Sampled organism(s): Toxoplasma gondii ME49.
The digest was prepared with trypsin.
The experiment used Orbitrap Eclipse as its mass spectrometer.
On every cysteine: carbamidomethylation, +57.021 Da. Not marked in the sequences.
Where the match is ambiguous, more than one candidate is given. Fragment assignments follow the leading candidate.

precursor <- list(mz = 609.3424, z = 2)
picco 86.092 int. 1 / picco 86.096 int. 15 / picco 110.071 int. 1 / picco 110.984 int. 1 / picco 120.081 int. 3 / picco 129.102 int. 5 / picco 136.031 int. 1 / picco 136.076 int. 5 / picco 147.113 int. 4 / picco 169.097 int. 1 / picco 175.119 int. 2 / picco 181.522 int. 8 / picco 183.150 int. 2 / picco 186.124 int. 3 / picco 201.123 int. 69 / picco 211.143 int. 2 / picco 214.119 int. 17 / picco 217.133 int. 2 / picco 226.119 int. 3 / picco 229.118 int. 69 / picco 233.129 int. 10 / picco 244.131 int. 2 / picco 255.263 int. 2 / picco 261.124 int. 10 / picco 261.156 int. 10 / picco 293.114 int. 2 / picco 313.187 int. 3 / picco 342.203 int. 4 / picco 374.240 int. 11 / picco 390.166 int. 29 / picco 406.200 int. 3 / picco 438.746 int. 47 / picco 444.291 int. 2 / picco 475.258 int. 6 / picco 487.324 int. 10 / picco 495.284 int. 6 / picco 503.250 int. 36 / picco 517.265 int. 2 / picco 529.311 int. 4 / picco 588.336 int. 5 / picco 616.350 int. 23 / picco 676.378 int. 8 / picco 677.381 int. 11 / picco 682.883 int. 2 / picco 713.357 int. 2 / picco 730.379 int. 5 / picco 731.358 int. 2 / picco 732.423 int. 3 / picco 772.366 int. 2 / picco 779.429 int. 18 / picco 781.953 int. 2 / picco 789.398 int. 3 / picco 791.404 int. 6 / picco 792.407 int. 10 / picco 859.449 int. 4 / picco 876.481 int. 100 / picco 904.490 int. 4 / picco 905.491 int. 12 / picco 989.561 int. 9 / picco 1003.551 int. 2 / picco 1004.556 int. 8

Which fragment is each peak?
y1+	147.113
y2+	261.156
y3+	374.240
y4+	487.324
y6+	779.429
y7+	876.481
y7++	438.746
y8+	989.561
y8++	495.284
b2+	229.118
b3+	342.203
b6+	731.358
y1-H2O+	129.102
y2-NH3+	244.131
y7-NH3+	859.449
b6-H2O+	713.357
a2+	201.123
int LP-CO	183.150
int LP	211.143
int PY-CO	233.129
int PY	261.124
int YE	293.114
int PYE	390.166
int YEI	406.200
int LPYE	503.250
int PYEIIN	730.379
Imm-L/I	86.096
Imm-Y	136.076

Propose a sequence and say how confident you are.
DLLPYEIINK (99%)
Looks chimeric with: VNVLDFPGLSR (2+, m/z 608.84): y1+ 175.119, b2+ 214.119, b3+ 313.187, y5+ 529.311, y6+ 676.378, y7+ 791.404, y8+ 904.490, y9+ 1003.551